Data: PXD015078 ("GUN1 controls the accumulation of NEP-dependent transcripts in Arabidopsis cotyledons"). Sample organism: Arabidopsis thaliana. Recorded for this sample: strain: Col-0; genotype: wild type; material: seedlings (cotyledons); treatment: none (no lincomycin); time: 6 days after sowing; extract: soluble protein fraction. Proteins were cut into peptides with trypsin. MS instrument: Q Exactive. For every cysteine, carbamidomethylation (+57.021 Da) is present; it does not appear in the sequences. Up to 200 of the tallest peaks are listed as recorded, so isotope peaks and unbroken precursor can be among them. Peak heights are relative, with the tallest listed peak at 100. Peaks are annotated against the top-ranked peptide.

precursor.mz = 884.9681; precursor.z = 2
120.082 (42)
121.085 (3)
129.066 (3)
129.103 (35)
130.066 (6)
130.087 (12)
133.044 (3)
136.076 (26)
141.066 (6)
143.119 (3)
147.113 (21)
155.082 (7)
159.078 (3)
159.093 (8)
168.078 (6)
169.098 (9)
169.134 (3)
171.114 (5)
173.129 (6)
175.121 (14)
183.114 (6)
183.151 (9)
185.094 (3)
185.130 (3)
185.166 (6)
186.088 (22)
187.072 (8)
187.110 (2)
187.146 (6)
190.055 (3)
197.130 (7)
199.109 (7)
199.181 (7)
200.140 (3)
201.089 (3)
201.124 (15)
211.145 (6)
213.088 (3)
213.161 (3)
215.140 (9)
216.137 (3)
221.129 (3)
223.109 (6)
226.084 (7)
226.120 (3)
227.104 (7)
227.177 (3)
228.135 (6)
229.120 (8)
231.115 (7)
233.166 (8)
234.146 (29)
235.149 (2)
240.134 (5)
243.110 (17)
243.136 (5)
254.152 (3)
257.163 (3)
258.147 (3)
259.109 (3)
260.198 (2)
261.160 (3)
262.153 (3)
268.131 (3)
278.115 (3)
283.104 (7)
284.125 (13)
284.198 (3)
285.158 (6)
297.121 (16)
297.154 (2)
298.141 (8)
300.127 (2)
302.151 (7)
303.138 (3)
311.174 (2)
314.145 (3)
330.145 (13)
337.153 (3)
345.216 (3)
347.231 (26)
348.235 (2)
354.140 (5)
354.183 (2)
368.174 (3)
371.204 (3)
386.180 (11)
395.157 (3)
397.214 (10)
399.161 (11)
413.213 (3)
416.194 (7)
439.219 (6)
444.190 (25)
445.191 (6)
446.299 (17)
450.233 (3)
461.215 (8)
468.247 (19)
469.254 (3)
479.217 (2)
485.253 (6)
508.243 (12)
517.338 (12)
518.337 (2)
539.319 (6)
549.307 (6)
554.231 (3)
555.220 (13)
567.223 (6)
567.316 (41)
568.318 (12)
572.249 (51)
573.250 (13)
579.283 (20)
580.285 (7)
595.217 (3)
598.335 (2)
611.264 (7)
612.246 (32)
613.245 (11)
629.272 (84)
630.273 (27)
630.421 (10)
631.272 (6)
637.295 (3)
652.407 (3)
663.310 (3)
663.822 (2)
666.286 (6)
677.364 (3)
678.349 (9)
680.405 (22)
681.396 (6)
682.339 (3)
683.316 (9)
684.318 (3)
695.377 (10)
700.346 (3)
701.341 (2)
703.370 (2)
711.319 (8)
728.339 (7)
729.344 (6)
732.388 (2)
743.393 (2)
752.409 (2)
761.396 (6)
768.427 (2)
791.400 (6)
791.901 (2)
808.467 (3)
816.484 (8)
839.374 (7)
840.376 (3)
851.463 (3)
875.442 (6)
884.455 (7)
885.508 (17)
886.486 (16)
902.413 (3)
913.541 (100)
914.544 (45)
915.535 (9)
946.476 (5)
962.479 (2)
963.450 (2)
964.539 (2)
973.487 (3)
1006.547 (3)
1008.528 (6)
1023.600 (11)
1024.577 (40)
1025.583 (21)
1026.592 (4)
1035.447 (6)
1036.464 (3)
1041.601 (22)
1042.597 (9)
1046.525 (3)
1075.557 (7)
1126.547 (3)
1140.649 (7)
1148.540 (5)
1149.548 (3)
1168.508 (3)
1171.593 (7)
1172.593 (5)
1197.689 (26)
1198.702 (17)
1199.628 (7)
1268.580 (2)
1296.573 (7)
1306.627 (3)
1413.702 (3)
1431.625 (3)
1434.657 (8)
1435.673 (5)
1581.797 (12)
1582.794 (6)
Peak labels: 147.113 is y1, 234.146 is y2, 347.231 is y3, 446.299 is y4, 517.338 is y5, 630.421 is y6, 816.484 is y8, 913.541 is y9, 1041.601 is y10, 1197.689 is y12, 259.109 is b2, 330.145 is b3, 444.190 is b4, 572.249 is b5, 629.272 is b6, 728.339 is b7, 129.103 is y1-H2O, 130.087 is y1-NH3, 216.137 is y2-H2O, 1024.577 is y10-NH3, 555.220 is b5-NH3, 611.264 is b6-H2O, 612.246 is b6-NH3, 711.319 is b7-NH3, 839.374 is b8-NH3, 231.115 is a2, 302.151 is a3, 416.194 is a4, 700.346 is a7, 143.119 is internal AV-CO, 155.082 is internal PG, 159.078 is internal GE-CO, 171.114 is internal AV, 173.129 is internal IS-CO, 183.114 is internal IS-H2O, 185.130 is internal LA, 185.166 is internal VI-CO, 186.088 is internal AN, 187.072 is internal GE, 200.140 is internal VQ-CO, 201.124 is internal IS, 213.161 is internal VI, 215.140 is internal EL-CO, 226.120 is internal QP, 228.135 is internal VQ, 243.110 is internal NQ, 243.136 is internal EL, 284.125 is internal PGE, 284.198 is internal LAV, 285.158 is internal QGV, 314.145 is internal ANQ, 413.213 is internal QGVQ, 461.215 is internal FANQ, 468.247 is internal PGELA, 567.316 is internal PGELAV, 120.082 is imm F, 121.085 is imm F isotope, 235.149 is y2 isotope, 348.235 is y3 isotope, 445.191 is b4 isotope, 469.254 is internal PGELA isotope, 518.337 is y5 isotope, 568.318 is internal PGELAV isotope, 573.250 is b5 isotope, 613.245 is b6-NH3 isotope, 630.273 is b6 isotope, 631.272 is b6 2nd isotope, 729.344 is b7 isotope, 840.376 is b8-NH3 isotope, 914.544 is y9 isotope, 1025.583 is y10-NH3 isotope, 1026.592 is y10-NH3 2nd isotope, 1042.597 is y10 isotope, 1198.702 is y12 isotope
Likeliest peptide: (pyro)-EFANQGVQPGELAVISK - more likely than not, 75%
Neutral mass: 1767.922 Da